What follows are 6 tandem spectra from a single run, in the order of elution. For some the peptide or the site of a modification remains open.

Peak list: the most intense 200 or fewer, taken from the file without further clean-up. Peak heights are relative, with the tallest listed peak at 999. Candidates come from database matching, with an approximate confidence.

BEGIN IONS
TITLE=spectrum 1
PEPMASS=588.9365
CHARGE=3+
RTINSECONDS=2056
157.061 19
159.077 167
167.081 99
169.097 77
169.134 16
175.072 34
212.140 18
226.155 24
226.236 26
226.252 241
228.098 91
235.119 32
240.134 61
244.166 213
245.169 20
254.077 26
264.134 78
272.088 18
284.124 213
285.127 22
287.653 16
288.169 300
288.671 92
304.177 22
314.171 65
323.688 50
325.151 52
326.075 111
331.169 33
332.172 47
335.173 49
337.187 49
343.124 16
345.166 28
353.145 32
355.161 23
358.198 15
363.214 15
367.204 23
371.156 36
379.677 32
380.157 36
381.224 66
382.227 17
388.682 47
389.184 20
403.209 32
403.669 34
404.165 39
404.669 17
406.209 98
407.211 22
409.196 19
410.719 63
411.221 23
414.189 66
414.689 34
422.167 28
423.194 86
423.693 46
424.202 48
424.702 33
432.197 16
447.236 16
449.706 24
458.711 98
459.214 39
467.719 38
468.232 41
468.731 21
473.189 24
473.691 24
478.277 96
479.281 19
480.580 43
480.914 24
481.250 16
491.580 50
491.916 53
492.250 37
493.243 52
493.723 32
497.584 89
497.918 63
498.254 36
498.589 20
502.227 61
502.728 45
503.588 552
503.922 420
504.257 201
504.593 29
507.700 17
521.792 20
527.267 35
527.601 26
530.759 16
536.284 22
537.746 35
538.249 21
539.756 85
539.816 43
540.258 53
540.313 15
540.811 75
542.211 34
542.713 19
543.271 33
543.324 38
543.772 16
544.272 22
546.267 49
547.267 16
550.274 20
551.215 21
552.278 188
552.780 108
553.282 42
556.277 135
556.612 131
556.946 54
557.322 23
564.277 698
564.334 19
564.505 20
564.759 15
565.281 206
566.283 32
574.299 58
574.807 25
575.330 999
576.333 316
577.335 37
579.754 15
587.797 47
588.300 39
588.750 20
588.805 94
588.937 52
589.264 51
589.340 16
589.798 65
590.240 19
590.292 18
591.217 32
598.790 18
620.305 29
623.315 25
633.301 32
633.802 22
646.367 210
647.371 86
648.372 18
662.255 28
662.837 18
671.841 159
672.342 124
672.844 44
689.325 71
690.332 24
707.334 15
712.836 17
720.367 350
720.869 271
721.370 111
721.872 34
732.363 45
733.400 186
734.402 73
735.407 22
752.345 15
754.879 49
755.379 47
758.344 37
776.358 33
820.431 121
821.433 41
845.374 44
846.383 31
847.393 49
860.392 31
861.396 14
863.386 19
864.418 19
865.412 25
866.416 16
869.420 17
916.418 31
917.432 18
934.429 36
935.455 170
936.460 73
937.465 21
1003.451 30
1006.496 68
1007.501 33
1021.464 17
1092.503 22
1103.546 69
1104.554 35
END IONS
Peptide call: SAS[+79.9663]PPAAPADSSAPPHPK (prob. 98%)
Modified residues: phosphorylation on S3; Share of listed intensity explained: 59%; Bond coverage: 15 of 17
Fragment matches: SS-H2O internal at 157.061, b2 at 159.077, PA internal at 169.097, SS internal at 175.072, y2-H2O at 226.155, b3-H3PO4 at 228.098, PH internal at 235.119, PAA internal at 240.134, y2 at 244.166, y2 13C at 245.169, PAD internal at 284.124, PAD internal 13C at 285.127, y5 2+ at 288.169, y5 2+ 13C at 288.671, y6 2+ at 323.688, b4-H3PO4 at 325.151, b3 at 326.075, PPH internal at 332.172, PPAA internal at 337.187, APAD internal at 355.161, y7-H2O 2+ at 358.198, y3-H2O at 363.214, y7 2+ at 367.204, PADS internal at 371.156, y3 at 381.224, y3 13C at 382.227, APPH internal at 403.209, y8 2+ at 410.719, y8 2+ 13C at 411.221, y9 2+ at 468.232, y9 2+ 13C at 468.731, y4 at 478.277, y4 13C at 479.281, y15 3+ at 480.580, y15 3+ 13C at 480.914, y15 3+ 13C2 at 481.250, b6-H3PO4 at 493.243, y11-H2O 2+ at 543.271, y11-H2O 2+ 13C at 543.772, y11 2+ at 552.278, y11 2+ 13C at 552.780, y11 2+ 13C2 at 553.282, p-H3PO4 3+ at 556.277, p-H3PO4 3+ 13C at 556.612, p-H3PO4 3+ 13C2 at 556.946, b7-H3PO4 at 564.277, y5 at 575.330, y5 13C at 576.333, y5 13C2 at 577.335, p 3+ at 588.937, b6 at 591.217, y13 2+ at 623.315, y6 at 646.367, y6 13C at 647.371, y6 13C2 at 648.372, b7 at 662.255, y14-H2O 2+ at 662.837, y14 2+ at 671.841, y14 2+ 13C at 672.342, y14 2+ 13C2 at 672.844, y15 2+ at 720.367, y15 2+ 13C at 720.869, y15 2+ 13C2 at 721.370, y15 2+ 13C3 at 721.872, b9-H3PO4 at 732.363, y7 at 733.400, y7 13C at 734.402, y7 13C2 at 735.407, y16-H3PO4 2+ at 754.879, y16-H3PO4 2+ 13C at 755.379, y8 at 820.431, y8 13C at 821.433, b10-H3PO4 at 847.393, b11-H3PO4 at 934.429, y9 at 935.455, y9 13C at 936.460, y9 13C2 at 937.465, y10 at 1006.496, y10 13C at 1007.501, b12-H3PO4 at 1021.464, b13-H3PO4 at 1092.503, y11 at 1103.546, y11 13C at 1104.554

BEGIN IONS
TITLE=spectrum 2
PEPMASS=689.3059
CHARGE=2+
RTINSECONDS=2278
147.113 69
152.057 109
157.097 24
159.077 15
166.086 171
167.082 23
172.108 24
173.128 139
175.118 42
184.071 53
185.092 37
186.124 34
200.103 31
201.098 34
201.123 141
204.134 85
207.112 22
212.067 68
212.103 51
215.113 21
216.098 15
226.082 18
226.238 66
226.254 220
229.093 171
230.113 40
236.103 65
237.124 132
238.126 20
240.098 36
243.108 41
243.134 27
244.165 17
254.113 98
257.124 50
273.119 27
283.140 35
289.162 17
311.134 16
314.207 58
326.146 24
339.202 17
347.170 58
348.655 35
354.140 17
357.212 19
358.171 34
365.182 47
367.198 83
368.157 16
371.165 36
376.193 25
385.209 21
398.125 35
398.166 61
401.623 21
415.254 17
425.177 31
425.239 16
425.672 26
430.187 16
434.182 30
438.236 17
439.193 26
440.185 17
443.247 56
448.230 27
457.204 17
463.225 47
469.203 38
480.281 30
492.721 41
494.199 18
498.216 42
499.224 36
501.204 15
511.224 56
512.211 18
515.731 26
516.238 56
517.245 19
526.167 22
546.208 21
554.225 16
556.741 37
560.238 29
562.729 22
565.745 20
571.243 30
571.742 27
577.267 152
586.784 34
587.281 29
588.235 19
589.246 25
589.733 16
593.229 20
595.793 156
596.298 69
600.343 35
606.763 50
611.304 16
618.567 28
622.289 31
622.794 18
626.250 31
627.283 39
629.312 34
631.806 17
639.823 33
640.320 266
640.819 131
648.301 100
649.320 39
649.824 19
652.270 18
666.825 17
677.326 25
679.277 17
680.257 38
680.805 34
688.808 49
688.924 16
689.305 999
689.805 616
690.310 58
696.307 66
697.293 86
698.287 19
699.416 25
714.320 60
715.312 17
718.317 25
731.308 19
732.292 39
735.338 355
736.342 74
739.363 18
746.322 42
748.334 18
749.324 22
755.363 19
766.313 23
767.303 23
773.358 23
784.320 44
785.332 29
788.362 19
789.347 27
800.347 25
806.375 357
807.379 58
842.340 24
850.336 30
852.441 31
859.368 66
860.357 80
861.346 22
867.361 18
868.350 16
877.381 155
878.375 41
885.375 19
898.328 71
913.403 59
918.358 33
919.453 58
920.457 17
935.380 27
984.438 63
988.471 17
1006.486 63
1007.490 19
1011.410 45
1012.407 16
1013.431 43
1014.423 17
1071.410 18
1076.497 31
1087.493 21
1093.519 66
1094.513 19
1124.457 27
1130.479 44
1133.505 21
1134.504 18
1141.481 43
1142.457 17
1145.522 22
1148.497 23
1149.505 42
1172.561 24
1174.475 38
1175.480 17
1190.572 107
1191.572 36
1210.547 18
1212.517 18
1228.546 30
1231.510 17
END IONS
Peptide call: S[+79.9663]RSDLGSDLYGK (prob. 65%); alternatively SRS[+79.9663]DLGSDLYGK (prob. 20%)
These differ only in where the modification sits.
Fragment matches under the best match: y1 at 147.113, y2-H2O at 186.124, y2 at 204.134, y3 at 367.198, y4 at 480.281, b4 at 526.167, p-H3PO4 2+ at 640.320, p-H3PO4 2+ 13C at 640.819, p 2+ at 689.305, p 2+ 13C at 689.805, p 2+ 13C2 at 690.310, y7 at 739.363, b8-H3PO4 at 800.347, y8 at 852.441, b8 at 898.328, b9 at 1011.410, b9 13C at 1012.407, b10-H3PO4 at 1076.497, b10 at 1174.475, b10 13C at 1175.480

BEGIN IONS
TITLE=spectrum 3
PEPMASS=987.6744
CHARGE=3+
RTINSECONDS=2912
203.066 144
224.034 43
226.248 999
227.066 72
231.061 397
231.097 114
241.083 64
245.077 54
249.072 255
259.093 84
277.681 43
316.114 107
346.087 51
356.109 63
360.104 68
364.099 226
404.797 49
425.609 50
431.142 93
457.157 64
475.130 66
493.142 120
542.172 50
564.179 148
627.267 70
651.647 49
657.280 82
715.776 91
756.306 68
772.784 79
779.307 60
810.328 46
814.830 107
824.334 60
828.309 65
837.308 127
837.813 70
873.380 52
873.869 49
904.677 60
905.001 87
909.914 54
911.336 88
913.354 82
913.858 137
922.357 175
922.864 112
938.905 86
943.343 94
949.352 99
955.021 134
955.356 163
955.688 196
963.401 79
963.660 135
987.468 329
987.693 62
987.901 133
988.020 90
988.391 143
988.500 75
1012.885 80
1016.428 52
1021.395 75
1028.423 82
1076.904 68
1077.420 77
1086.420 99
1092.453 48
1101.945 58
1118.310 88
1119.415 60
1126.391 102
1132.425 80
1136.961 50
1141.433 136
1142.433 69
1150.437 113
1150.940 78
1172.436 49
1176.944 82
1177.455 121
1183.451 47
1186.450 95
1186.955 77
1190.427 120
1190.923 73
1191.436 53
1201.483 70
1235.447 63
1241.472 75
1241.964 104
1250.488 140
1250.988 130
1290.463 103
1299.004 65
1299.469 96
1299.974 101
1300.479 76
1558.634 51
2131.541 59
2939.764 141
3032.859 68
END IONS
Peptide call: EEDDSDKS[+79.9663]KSEVDEAVS[+79.9663]EEEAEDDD (prob. 35%); alternatively EEDDS[+79.9663]DKSKSEVDEAVS[+79.9663]EEEAEDDD (prob. 30%); alternatively EEDDSDKSKS[+79.9663]EVDEAVS[+79.9663]EEEAEDDD (prob. 25%)
These differ only in where the modification sits.
Fragment matches under the best match: DS internal at 203.066, ED-H2O internal at 227.066, y2-H2O at 231.061, a2 at 231.097, b2-H2O at 241.083, ED internal at 245.077, y2 at 249.072, b2 at 259.093, DEA internal at 316.114, y3-H2O at 346.087, b3-H2O at 356.109, EDD internal at 360.104, y3 at 364.099, AEDD internal at 431.142, y4-H2O at 475.130, y4 at 493.142, y5 at 564.179, b13 2+ at 772.784, b14-H2O 2+ at 828.309, b14 2+ at 837.308, b14 2+ 13C at 837.813, b16-H3PO4 2+ at 873.380, b16-H2O 2+ at 913.354, b16-H2O 2+ 13C at 913.858, b16 2+ at 922.357, b16 2+ 13C at 922.864, p-H3PO4 3+ at 955.021, p-H3PO4 3+ 13C at 955.356, p-H3PO4 3+ 13C2 at 955.688, b18-H3PO4 2+ at 1021.395, y9 at 1118.310, b19-NH3 2+ at 1126.391, b20-H3PO4 2+ at 1150.437, b20-H3PO4 2+ 13C at 1150.940, y11-H3PO4 at 1190.427, y11-H3PO4 13C at 1191.436, b22-H2O 2+ at 1290.463, b22 2+ at 1299.469, b22 2+ 13C at 1299.974, b22 2+ 13C2 at 1300.479

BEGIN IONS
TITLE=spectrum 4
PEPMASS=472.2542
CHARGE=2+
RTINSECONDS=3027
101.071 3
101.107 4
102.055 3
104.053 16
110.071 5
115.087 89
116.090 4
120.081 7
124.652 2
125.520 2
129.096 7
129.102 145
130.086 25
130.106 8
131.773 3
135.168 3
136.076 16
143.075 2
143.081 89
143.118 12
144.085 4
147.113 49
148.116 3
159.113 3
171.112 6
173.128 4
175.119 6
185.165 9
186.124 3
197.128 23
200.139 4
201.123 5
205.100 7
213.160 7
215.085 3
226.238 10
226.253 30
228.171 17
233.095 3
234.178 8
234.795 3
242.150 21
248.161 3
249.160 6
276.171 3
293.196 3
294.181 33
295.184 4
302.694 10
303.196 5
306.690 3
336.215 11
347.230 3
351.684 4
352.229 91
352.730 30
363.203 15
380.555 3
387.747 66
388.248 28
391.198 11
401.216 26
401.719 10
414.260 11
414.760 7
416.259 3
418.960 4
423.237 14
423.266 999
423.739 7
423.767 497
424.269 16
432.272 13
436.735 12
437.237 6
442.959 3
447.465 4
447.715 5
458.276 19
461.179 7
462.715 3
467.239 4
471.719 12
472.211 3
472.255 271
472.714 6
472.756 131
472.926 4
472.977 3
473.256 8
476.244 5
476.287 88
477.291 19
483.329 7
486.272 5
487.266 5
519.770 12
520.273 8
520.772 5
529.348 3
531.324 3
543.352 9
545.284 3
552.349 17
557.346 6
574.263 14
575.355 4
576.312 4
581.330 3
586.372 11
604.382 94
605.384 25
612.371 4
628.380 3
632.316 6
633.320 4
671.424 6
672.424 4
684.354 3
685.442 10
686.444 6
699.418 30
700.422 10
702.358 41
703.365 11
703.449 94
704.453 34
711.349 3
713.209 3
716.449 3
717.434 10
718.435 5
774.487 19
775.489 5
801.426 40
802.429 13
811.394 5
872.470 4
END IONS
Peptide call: AAVKLS[+79.9663]FK (prob. 99%)
Modified residues: phosphorylation on S6; Share of listed intensity explained: 84%; Bond coverage: 7 of 7
Fragment matches: immonium K at 101.107, a2 at 115.087, a2 13C at 116.090, immonium F at 120.081, y1-H2O at 129.102, y1-NH3 at 130.086, y1-H2O 13C at 130.106, b2 at 143.081, AV-CO internal at 143.118, b2 13C at 144.085, y1 at 147.113, y1 13C at 148.116, AV internal at 171.112, VK internal at 228.171, b3 at 242.150, y2-H2O at 276.171, y2 at 294.181, y2 13C at 295.184, y5-H3PO4 2+ at 302.694, y5-H3PO4 2+ 13C at 303.196, y5 2+ at 351.684, y3-H3PO4 at 363.203, y7-H3PO4 2+ at 387.747, y7-H3PO4 2+ 13C at 388.248, y6 2+ at 401.216, y6 2+ 13C at 401.719, p-H3PO4 2+ at 423.266, p-H3PO4 2+ 13C at 423.767, p-H3PO4 2+ 13C2 at 424.269, y7 2+ at 436.735, y7 2+ 13C at 437.237, y3 at 461.179, p 2+ at 472.255, p 2+ 13C at 472.756, p 2+ 13C2 at 473.256, y4-H3PO4 at 476.287, y4-H3PO4 13C at 477.291, b5 at 483.329, b6-H3PO4 at 552.349, y4 at 574.263, y5-H3PO4 at 604.382, y5-H3PO4 13C at 605.384, b6-H2O at 632.316, b6-H2O 13C at 633.320, y5-H2O at 684.354, b7-H3PO4 at 699.418, b7-H3PO4 13C at 700.422, y5 at 702.358, y5 13C at 703.365, y6-H3PO4 at 703.449, y6-H3PO4 13C at 704.453, y7-H3PO4 at 774.487, y7-H3PO4 13C at 775.489, y6 at 801.426, y6 13C at 802.429, y7 at 872.470

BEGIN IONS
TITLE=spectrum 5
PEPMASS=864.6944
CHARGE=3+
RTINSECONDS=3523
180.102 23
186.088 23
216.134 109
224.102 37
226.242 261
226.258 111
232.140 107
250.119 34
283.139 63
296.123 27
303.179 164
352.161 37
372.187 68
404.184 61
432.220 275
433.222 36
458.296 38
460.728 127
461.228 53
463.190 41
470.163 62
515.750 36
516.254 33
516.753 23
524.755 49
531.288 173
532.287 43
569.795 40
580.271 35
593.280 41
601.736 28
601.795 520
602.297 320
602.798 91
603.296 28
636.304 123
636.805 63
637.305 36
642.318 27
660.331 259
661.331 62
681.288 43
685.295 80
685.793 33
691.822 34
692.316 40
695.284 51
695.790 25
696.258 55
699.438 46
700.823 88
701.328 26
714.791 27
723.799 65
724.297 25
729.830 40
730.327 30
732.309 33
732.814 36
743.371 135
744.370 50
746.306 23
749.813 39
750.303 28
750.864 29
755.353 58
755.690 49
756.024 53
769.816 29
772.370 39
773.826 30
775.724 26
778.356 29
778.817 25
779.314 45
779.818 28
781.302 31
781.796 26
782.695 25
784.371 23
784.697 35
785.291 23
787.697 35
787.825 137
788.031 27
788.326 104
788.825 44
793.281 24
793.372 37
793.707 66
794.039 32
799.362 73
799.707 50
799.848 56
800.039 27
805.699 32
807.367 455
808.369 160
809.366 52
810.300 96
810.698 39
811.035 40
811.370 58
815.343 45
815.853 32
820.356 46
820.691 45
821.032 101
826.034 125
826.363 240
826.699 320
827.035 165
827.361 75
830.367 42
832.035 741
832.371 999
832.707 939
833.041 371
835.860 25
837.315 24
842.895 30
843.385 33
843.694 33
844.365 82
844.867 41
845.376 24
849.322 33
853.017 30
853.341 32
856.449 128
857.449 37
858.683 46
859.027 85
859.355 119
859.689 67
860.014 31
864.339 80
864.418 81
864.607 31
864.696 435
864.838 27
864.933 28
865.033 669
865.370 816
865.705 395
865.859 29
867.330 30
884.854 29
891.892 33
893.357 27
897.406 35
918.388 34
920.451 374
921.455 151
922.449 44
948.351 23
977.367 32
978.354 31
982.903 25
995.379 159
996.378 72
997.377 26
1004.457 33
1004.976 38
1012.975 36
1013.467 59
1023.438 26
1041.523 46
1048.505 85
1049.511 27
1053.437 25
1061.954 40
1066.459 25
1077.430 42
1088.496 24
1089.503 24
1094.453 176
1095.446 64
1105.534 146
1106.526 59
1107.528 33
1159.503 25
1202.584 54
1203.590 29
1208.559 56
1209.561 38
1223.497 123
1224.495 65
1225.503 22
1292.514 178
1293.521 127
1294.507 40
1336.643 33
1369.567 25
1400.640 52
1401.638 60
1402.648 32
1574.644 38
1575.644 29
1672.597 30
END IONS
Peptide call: SKSS[+79.9663]PENGQVES[+79.9663]PGQIM[+15.9949]EVEAGR (prob. 80%); alternatively SKS[+79.9663]SPENGQVES[+79.9663]PGQIM[+15.9949]EVEAGR (prob. 15%)
These differ only in where the modification sits.
Fragment matches under the best match: GQ internal at 186.088, b2 at 216.134, y2 at 232.140, PGQ internal at 283.139, y3 at 303.179, b4-H3PO4 at 372.187, y7 2+ at 404.184, y4 at 432.220, y4 13C at 433.222, y8 2+ at 460.728, y8 2+ 13C at 461.228, b4 at 470.163, y9-H2O 2+ at 515.750, y9-H2O 2+ 13C at 516.254, y9-H2O 2+ 13C2 at 516.753, y9 2+ at 524.755, y5 at 531.288, y5 13C at 532.287, y11-CH4SO 2+ at 569.795, y11-NH3 2+ at 593.280, y11 2+ at 601.795, y11 2+ 13C at 602.297, y11 2+ 13C2 at 602.798, y11 2+ 13C3 at 603.296, y12-H3PO4 2+ at 636.304, y12-H3PO4 2+ 13C at 636.805, y12-H3PO4 2+ 13C2 at 637.305, y6-H2O at 642.318, y6 at 660.331, y6 13C at 661.331, y12 2+ at 685.295, y12 2+ 13C at 685.793, b13-H3PO4 2+ at 695.284, b13-H3PO4 2+ 13C at 695.790, b6 at 696.258, y13-H3PO4 2+ at 700.823, y13-H3PO4 2+ 13C at 701.328, b14-H3PO4 2+ at 723.799, b14-H3PO4 2+ 13C at 724.297, y7-CH4SO at 743.371, y7-CH4SO 13C at 744.370, y13 2+ at 749.813, b15-H3PO4 2+ at 787.825, b15-H3PO4 2+ 13C at 788.326, b15-H3PO4 2+ 13C2 at 788.825, b7-NH3 at 793.281, y14 2+ at 799.362, y7 at 807.367, y7 13C at 808.369, y7 13C2 at 809.366, b7 at 810.300, p-H3PO4 3+ at 832.035, p-H3PO4 3+ 13C at 832.371, p-H3PO4 3+ 13C2 at 832.707, p-H3PO4 3+ 13C3 at 833.041, y16-H3PO4 2+ at 842.895, b16-H3PO4 2+ at 844.365, b16-H3PO4 2+ 13C at 844.867, b16-H3PO4 2+ 13C2 at 845.376, b8-H2O at 849.322, y8-CH4SO at 856.449, y8-CH4SO 13C at 857.449, p-H2O 3+ at 858.683, p-NH3 3+ at 859.027, p-NH3 3+ 13C at 859.355, p-NH3 3+ 13C2 at 859.689, p 3+ at 864.696, p 3+ 13C at 865.033, p 3+ 13C2 at 865.370, p 3+ 13C3 at 865.705, b8 at 867.330, b16-NH3 2+ at 884.854, y16 2+ at 891.892, b16 2+ at 893.357, b9-H3PO4 at 897.406, y8 at 920.451, y8 13C at 921.455, b9-H2O at 977.367, b9-NH3 at 978.354, b9 at 995.379, b9 13C at 996.378, b9 13C2 at 997.377, y19-H3PO4 2+ at 1012.975, y9 at 1048.505, y9 13C at 1049.511, y19-NH3 2+ at 1053.437, y19 2+ at 1061.954, a10 at 1066.459, b10-NH3 at 1077.430, y10-NH3 at 1088.496, y10-NH3 13C at 1089.503, b10 at 1094.453, y10 at 1105.534, y11 at 1202.584, y11 13C at 1203.590, b11 at 1223.497, b11 13C at 1224.495, b11 13C2 at 1225.503, b12-H3PO4 at 1292.514, b12-H3PO4 13C at 1293.521, y12 at 1369.567, y13-H3PO4 at 1400.640, y13-H3PO4 13C at 1401.638, y13-H3PO4 13C2 at 1402.648, b15-H3PO4 at 1574.644, b15-H3PO4 13C at 1575.644, b15 at 1672.597

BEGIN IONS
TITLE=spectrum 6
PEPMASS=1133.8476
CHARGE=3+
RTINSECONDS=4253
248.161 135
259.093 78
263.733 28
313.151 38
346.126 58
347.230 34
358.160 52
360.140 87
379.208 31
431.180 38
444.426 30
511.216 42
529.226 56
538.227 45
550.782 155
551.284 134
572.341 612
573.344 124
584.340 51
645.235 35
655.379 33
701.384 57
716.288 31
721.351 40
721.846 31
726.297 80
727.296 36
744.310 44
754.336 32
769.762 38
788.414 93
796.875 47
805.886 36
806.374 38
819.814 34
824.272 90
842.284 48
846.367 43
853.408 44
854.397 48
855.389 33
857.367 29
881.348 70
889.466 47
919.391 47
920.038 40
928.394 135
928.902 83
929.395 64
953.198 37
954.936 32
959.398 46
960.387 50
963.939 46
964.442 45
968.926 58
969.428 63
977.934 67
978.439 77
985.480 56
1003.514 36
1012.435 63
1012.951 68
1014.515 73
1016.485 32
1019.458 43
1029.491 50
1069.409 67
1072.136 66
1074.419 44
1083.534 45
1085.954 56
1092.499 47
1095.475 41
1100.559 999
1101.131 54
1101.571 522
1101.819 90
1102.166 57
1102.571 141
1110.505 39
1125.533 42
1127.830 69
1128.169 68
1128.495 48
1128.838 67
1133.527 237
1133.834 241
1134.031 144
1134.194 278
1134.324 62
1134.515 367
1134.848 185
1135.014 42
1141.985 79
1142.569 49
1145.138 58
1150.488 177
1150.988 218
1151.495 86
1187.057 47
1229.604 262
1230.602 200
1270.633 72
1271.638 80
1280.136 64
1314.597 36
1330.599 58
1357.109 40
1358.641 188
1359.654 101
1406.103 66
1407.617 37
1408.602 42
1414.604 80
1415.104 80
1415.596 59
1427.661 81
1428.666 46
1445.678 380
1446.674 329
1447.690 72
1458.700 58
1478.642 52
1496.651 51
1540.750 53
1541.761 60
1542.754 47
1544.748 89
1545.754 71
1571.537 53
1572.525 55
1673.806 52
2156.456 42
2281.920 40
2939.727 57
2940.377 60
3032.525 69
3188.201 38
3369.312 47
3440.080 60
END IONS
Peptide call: ESS[+79.9663]TEEVKPSASIATEEVSEEPNTSEPQVTK (prob. 40%); alternatively ESST[+79.9663]EEVKPSASIATEEVSEEPNTSEPQVTK (prob. 30%); alternatively ES[+79.9663]STEEVKPSASIATEEVSEEPNTSEPQVTK (prob. 25%)
These differ only in where the modification sits.
Fragment matches under the best match: y2 at 248.161, EE internal at 259.093, PNT internal at 313.151, SEE internal at 346.126, y3 at 347.230, EEV internal at 358.160, TEE internal at 360.140, ATEE internal at 431.180, PNTSE internal at 529.226, y10 2+ at 550.782, y10 2+ 13C at 551.284, y5 at 572.341, y5 13C at 573.344, b6-H3PO4 at 645.235, y6 at 701.384, b7-H3PO4 at 744.310, y7 at 788.414, b7-H2O at 824.272, b7 at 842.284, y8 at 889.466, b17-H2O 2+ at 919.391, b17 2+ at 928.394, b17 2+ 13C at 928.902, b18-H2O 2+ at 968.926, b18-H2O 2+ 13C at 969.428, b18 2+ at 977.934, b18 2+ 13C at 978.439, y9 at 1003.514, b19-H2O 2+ at 1012.435, y10-NH3 at 1083.534, y10 at 1100.559, y10 13C at 1101.571, y10 13C2 at 1102.571, p-H2O 3+ at 1127.830, p-H2O 3+ 13C at 1128.169, p-H2O 3+ 13C2 at 1128.495, p-H2O 3+ 13C3 at 1128.838, b21-NH3 2+ at 1141.985, b21 2+ at 1150.488, b21 2+ 13C at 1150.988, b21 2+ 13C2 at 1151.495, y11 at 1229.604, y11 13C at 1230.602, y24-H2O 2+ at 1270.633, y12 at 1358.641, y12 13C at 1359.654, b26-NH3 2+ at 1406.103, b13-H2O at 1407.617, b13-NH3 at 1408.602, b26 2+ at 1414.604, b26 2+ 13C at 1415.104, b26 2+ 13C2 at 1415.596, y13-H2O at 1427.661, y13-H2O 13C at 1428.666, y13 at 1445.678, y13 13C at 1446.674, b14-H2O at 1478.642, b14 at 1496.651, y14 at 1544.748, y14 13C at 1545.754, y15 at 1673.806

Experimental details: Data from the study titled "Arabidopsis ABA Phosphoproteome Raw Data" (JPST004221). This one is from Arabidopsis thaliana. Conditions of this sample: strain: Col-0; genotype: wild type; material: root; treatment: abscisic acid (ABA); dose: 50 µM; time: 0 min; extract: phosphopeptide enrichment (HAMMOC). Digestion was done with trypsin. Recorded with HCD fragmentation (instrument: Q Exactive).